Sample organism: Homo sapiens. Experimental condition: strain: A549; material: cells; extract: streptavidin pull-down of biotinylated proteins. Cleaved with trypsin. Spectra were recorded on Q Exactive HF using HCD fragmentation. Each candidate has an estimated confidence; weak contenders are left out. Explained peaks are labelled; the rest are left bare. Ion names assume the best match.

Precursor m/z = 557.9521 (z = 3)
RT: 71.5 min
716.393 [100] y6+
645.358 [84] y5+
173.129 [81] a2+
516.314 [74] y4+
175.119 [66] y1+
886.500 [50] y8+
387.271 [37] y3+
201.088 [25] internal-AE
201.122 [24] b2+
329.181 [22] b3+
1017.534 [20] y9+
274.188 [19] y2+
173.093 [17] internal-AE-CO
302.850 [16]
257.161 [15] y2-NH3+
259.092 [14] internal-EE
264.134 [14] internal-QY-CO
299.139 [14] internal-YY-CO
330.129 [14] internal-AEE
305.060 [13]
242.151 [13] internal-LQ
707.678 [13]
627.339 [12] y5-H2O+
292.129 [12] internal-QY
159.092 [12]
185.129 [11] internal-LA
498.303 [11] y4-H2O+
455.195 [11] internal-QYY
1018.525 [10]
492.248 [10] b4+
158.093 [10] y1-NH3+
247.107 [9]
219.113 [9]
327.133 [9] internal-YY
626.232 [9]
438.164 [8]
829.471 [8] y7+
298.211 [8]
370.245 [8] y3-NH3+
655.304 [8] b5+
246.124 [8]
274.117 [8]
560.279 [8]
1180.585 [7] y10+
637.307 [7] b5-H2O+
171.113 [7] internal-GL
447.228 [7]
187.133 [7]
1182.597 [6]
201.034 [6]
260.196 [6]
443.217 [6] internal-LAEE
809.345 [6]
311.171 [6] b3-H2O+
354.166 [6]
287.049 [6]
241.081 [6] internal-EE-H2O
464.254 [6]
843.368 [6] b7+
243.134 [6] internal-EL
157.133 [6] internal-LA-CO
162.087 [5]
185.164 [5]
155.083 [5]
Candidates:
- SLQYYMGLAEELVR, confident
Mods: none | Monoisotopic mass: 1670.8338 Da | Precursor mass error: +0.4 ppm | Share of listed intensity explained: 81% | Cleavages seen: 12 of 13 | Species: Homo sapiens | Measured neutral mass: 1670.834 Da